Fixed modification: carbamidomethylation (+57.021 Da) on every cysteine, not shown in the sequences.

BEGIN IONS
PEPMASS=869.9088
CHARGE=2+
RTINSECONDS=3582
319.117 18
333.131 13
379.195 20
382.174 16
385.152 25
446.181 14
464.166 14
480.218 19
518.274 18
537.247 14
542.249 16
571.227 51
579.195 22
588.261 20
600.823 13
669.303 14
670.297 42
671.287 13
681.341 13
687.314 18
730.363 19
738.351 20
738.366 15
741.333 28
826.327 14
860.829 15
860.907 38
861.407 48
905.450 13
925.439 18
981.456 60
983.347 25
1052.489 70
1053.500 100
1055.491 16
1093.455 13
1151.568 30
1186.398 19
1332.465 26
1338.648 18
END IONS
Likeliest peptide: QICWVAGWGYIEEK
ID confidence: 90%
PTMs: only the fixed ones | Molecular formula: C81H115N19O22S | Precursor mass error: -8.9 ppm | Cleavages seen: 6 of 13 | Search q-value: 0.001 | Stretches of unproven order: Q1-W4, G7-W8, I11-K14
Identified fragments: 518.274 y4, 681.341 y5, 738.366 y6, 981.456 y8, 1052.489 y9, 1151.568 y10, 588.261 b4, 687.314 b5, 385.152 b3-NH3, 571.227 b4-NH3, 669.303 b5-H2O, 670.297 b5-NH3, 741.333 b6-NH3, 860.907 prec-H2O++, 861.407 prec-NH3++, 446.181 internal-CWV

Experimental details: The sample: organism: Macaca fascicularis; material: sperm. Enzyme used for proteolysis: trypsin. The instrument was timsTOF Pro.